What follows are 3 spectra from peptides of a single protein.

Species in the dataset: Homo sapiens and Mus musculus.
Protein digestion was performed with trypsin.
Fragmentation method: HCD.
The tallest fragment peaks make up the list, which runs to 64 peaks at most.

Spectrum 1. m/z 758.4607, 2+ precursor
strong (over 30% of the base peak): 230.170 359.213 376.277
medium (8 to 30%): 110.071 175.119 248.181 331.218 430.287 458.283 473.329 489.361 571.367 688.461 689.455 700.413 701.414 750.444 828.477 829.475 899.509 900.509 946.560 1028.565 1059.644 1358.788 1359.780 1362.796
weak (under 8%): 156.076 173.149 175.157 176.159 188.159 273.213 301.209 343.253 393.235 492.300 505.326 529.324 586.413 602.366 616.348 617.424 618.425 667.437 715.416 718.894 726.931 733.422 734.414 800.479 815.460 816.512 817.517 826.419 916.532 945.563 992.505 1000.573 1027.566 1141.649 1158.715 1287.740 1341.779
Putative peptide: (+229.16)-EVLEQAQIK(+229.16)
Certainty: firm
Matched peaks: 376.277 = y1, 489.361 = y2, 617.424 = y3, 688.461 = y4, 816.512 = y5, 945.563 = y6, 359.213 = b1, 458.283 = b2, 571.367 = b3, 700.413 = b4, 828.477 = b5, 899.509 = b6, 1027.566 = b7, 331.218 = a1, 430.287 = a2, 800.479 = a5, 230.170 = tag ion

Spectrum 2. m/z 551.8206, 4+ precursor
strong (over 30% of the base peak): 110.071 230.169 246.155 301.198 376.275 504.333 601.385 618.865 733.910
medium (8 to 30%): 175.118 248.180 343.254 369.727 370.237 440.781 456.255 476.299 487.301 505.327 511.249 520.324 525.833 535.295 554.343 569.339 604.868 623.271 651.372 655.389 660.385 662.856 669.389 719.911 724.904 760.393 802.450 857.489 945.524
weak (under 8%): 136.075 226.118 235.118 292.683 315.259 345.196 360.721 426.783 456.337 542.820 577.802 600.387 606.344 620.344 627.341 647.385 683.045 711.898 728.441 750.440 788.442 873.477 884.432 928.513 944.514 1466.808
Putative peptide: (+229.16)-RPGQVLAVGETEHPQK(+229.16)
Certainty: firm
Matched peaks: 376.275 = y1, 504.333 = y2, 601.385 = y3, 301.198 = y3^2+, 369.727 = y4^2+, 577.802 = y8^2+, 627.341 = y9^2+, 662.856 = y10^2+, 440.781 = b6^2+, 476.299 = b7^2+, 525.833 = b8^2+, 554.343 = b9^2+, 618.865 = b10^2+, 669.389 = b11^2+, 1466.808 = b12, 733.910 = b12^2+, 535.295 = b13^3+, 487.301 = y2-NH3, 292.683 = y3-NH3^2+, 651.372 = b4-NH3, 750.440 = b5-NH3, 660.385 = b11-H2O^2+, 724.904 = b12-H2O^2+, 226.118 = internal PQ, 235.118 = internal HP, 110.071 = immonium H, 230.169 = tag ion

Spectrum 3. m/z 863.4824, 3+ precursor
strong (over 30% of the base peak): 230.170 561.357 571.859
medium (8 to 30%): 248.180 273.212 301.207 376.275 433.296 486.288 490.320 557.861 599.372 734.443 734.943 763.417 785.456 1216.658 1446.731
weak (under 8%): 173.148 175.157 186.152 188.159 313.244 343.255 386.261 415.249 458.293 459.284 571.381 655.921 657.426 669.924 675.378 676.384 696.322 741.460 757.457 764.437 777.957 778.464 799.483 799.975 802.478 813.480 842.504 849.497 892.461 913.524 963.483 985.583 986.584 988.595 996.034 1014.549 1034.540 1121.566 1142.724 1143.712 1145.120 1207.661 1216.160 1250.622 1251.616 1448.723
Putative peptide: (+229.16)-AGGALWK(+229.16)PVESAAESDAGGK(+229.16)
Certainty: firm
Matched peaks: 376.275 = y1, 433.296 = y2, 490.320 = y3, 561.357 = y4, 676.384 = y5, 763.417 = y6, 892.461 = y7, 963.483 = y8, 1034.540 = y9, 1121.566 = y10, 1250.622 = y11, 1446.731 = y13, 301.207 = b1, 415.249 = b3, 486.288 = b4, 599.372 = b5, 785.456 = b6, 1142.724 = b7, 571.859 = b7^2+, 669.924 = b9^2+, 734.443 = b10^2+, 777.957 = b11^2+, 813.480 = b12^2+, 913.524 = b14^2+, 1014.549 = b16^2+, 273.212 = a1, 458.293 = a4, 571.381 = a5, 757.457 = a6, 657.426 = internal LWK(+229.16), 230.170 = tag ion, 734.943 = b10^2+ isotope, 778.464 = b11^2+ isotope, 1251.616 = y11 isotope

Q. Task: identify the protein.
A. Solute carrier family 38 member 10 (Slc38a10, Q5I012, Mus musculus).

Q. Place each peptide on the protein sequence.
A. EVLEQAQIK (452-460), RPGQVLAVGETEHPQK (560-575), AGGALWKPVESAAESDAGGK (626-645).

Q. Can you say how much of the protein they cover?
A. The protein has 1090 residues and they cover 45 of them (4%).